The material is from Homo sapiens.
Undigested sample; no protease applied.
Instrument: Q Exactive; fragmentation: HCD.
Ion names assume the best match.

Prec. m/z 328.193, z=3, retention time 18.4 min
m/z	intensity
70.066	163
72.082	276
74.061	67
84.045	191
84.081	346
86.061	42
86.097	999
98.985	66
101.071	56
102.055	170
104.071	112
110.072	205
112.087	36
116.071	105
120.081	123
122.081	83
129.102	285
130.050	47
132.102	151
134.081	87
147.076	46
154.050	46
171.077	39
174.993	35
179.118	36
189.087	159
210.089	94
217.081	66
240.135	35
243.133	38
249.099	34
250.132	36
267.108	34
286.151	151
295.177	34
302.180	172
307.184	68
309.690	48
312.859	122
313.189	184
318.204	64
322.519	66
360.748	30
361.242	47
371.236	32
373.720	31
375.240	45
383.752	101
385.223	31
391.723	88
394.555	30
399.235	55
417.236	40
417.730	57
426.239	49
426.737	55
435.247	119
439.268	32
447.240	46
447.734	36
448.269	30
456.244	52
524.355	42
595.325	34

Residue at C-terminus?
L/I, leucine or isoleucine.

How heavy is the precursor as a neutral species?
981.557 Da. Working: subtract the proton mass 1.00728 from the m/z, then multiply by 3.

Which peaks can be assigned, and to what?
132.102 is y1 +L | 383.752 is y6^2 | 448.269 is y7^2 +E | 217.081 is b2 +SE | 595.325 is b5 +HKI | 426.239 is b7^2 +KQ | 243.133 is y2-NH3 | 371.236 is y3-NH3 | 375.240 is y6-NH3^2 | 439.268 is y7-H2O^2 | 417.236 is b7-H2O^2 | 417.730 is b7-NH3^2 | 189.087 is a2 | 322.519 is parent-NH3^3 | 84.045 is immonium E-H2O | 84.081 is immonium K-NH3 | 86.097 is immonium L/I | 101.071 is immonium Q | 102.055 is immonium E | 110.072 is immonium H

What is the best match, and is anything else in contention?
SEHKIKQL - fairly confident, 95%

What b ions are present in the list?
b2, b5 and b7.